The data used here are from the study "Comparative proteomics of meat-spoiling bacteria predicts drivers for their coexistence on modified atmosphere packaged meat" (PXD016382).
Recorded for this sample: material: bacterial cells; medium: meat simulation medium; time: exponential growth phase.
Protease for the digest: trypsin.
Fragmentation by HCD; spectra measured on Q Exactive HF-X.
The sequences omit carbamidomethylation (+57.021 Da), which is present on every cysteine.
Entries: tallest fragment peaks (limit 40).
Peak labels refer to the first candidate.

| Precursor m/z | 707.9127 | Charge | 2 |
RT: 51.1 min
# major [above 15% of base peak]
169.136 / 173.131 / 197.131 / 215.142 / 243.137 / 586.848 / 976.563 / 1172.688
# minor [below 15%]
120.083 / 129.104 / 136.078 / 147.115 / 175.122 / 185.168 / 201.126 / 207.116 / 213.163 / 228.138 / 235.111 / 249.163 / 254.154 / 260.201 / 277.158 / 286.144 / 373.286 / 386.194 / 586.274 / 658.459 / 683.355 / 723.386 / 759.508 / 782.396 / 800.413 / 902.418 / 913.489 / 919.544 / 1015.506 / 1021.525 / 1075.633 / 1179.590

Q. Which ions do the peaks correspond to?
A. 129.104 (y1-18), 147.115 (y1), 169.136 (internal PV-28), 197.131 (internal PV), 215.142 (a2), 243.137 (b2), 254.154 (internal PVG), 260.201 (y2), 373.286 (y3), 586.274 (internal PVGCTA), 586.848 (y11^2+), 658.459 (y6), 759.508 (y7), 919.544 (y8), 976.563 (y9), 1075.633 (y10), 1172.688 (y11)

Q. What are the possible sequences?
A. IEPVGCTATIILK [99%]

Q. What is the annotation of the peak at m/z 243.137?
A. At m/z 243.137 the ion is b2, which denotes the first 2 residues (IE), charge 1+.